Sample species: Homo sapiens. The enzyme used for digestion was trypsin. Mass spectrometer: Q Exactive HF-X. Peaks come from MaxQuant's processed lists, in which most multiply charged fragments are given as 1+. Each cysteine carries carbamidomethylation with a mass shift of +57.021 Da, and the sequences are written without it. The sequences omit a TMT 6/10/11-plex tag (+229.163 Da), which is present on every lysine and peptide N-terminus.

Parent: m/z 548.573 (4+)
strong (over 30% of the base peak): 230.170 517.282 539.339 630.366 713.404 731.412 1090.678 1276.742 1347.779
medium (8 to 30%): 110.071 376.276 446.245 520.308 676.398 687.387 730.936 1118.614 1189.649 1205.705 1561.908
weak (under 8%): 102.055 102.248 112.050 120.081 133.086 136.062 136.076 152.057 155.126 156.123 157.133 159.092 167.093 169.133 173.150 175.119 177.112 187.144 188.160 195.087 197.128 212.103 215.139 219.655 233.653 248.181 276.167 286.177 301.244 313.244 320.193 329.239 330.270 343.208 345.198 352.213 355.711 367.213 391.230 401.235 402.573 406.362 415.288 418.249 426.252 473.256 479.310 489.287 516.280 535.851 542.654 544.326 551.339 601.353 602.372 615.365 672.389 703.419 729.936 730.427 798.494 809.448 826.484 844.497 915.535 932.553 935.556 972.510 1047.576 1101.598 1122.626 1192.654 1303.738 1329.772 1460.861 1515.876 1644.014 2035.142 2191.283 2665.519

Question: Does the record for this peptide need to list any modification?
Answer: No.

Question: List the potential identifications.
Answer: DTALTIAADKGHYK (confidence 99%)

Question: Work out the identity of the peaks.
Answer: 1347.779 y8; 731.412 b5; 1276.742 y7; 517.282 b3; 630.366 b4; 1090.678 y5; 713.404 b5-H2O; 230.170 tag ion; 539.339 y2; 110.071 imm(H); 376.276 y1; 1205.705 y6; 1561.908 y10; 676.398 y3; 730.936 y9 2+; 446.245 b2; 489.287 a3; 1515.876 b11; 602.372 a4; 187.144 internal-LT-CO; 345.198 b1; 703.419 a5; 844.497 b6; 1460.861 y9; 615.365 internal-AADK; 136.076 imm(Y); 1101.598 b9; 2191.283 p; 215.139 internal-LT; 1329.772 y8-H2O; 367.213 y4 2+; 167.093 internal-GH-CO; 195.087 internal-GH; 197.128 internal-LT-H2O; 601.353 internal-ADKG; 915.535 b7; 415.288 internal-KG; 544.326 internal-ADK; 402.573 y6 3+; 729.936 b10 2+; 426.252 y7 3+; 826.484 b6-H2O; 286.177 internal-TAL; 418.249 a2

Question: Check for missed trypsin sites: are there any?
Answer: It contains 1, located after K10.

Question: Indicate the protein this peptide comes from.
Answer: Ankyrin repeat and KH domain-containing protein 1 (ANKHD1, Q8IWZ3), residues 1293 to 1306; number of other genes with the same peptide: 1.

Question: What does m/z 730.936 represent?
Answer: The peak at m/z 730.936 is the ion y9 2+, which here means the last 9 residues (IAADKGHYK), charge 2+.

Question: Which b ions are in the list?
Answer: b1, b2, b3, b4, b5, b6, b7, b9, b10 and b11.